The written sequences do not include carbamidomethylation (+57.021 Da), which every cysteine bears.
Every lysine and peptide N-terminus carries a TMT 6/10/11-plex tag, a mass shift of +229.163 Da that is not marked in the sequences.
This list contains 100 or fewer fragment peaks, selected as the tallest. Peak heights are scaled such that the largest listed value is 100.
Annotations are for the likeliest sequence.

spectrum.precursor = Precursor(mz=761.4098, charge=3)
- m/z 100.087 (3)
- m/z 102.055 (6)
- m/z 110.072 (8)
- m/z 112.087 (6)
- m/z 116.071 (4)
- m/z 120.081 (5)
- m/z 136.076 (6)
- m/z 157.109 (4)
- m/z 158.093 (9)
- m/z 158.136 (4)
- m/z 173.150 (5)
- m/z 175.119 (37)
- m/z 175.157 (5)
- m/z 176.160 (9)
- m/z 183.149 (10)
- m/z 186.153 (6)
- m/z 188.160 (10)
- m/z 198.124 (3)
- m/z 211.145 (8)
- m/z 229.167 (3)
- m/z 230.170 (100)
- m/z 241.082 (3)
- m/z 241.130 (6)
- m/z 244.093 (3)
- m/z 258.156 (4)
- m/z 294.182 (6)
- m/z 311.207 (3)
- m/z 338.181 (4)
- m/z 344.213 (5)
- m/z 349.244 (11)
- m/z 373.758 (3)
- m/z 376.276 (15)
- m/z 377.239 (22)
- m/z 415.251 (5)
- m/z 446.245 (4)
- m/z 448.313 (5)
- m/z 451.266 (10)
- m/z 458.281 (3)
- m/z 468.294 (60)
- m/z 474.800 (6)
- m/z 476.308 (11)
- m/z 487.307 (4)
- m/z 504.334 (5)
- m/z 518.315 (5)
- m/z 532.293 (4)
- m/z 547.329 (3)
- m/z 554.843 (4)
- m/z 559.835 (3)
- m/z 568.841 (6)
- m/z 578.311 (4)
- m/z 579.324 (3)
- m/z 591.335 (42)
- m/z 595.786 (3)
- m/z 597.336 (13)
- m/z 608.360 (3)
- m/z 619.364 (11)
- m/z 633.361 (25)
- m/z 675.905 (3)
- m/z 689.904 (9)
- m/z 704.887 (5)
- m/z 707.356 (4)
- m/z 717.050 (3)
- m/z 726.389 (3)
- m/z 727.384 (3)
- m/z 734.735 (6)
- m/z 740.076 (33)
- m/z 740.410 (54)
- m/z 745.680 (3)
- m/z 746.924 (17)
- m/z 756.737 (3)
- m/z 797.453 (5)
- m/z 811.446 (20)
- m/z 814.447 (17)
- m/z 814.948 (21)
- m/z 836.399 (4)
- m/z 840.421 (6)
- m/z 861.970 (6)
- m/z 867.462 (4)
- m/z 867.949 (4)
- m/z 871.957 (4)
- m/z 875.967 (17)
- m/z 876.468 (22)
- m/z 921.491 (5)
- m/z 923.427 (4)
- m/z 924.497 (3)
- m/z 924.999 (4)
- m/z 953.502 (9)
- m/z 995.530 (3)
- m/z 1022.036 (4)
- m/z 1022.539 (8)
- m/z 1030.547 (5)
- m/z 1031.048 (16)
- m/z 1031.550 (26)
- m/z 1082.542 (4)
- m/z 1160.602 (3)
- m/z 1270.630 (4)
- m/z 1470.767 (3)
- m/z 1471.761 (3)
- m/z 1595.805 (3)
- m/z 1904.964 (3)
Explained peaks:
102.055  Imm-E
112.087  Imm-R-NH3
120.081  Imm-F
157.109  y1-H2O
158.093  y1-NH3
175.119  y1
230.170  tag ion
258.156  y2-CH4SO
349.244  a1
377.239  b1
448.313  a2
468.294  y4-CH4SO
474.800  b4^2+
476.308  b2
518.315  b5^2+
532.293  y4
559.835  b6-H2O^2+
568.841  b6^2+
591.335  b3
597.336  y5-CH4SO
633.361  b7^2+
689.904  b8^2+
740.076  parent-CH4SO^3+
740.410  parent-CH4SO^3+ 13C
746.924  b9^2+
811.446  b10^2+
840.421  y7-CH4SO
867.462  b11-NH3^2+
875.967  b11^2+
876.468  b11^2+ 13C
921.491  y14-CH4SO^2+
924.497  b12^2+
924.999  b12^2+ 13C
953.502  y14^2+
1082.542  y9-CH4SO
1270.630  y11-CH4SO
Peptide: FVDKSTELNEEPLM[+15.9949]R, confident, 99%
Mods: oxidation on M14
Formula: C94[13C]8H166N22[15N]2O32S
Explained intensity: 62%
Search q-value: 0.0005
Protein match: Collagen alpha-3(VI) chain (Col6a3, E9PWQ3)
Organism: Mus musculus
Precursor neutral mass: 2281.208 Da
Order taken from the database: L13-M14

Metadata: Sample organism: Mus musculus. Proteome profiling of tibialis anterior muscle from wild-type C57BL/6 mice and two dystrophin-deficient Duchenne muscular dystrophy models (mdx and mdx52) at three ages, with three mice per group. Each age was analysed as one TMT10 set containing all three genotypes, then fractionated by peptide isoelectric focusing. The sample: strain: C57BL/6 background; material: tibialis anterior muscle; health: mixed: healthy and Duchenne muscular dystrophy models; multiplexed genotypes: wild type, mdx, mdx52 (3 mice each); fraction: IEF fraction 45. The protease here was trypsin. Fragment spectra were generated by HCD and measured on Q Exactive.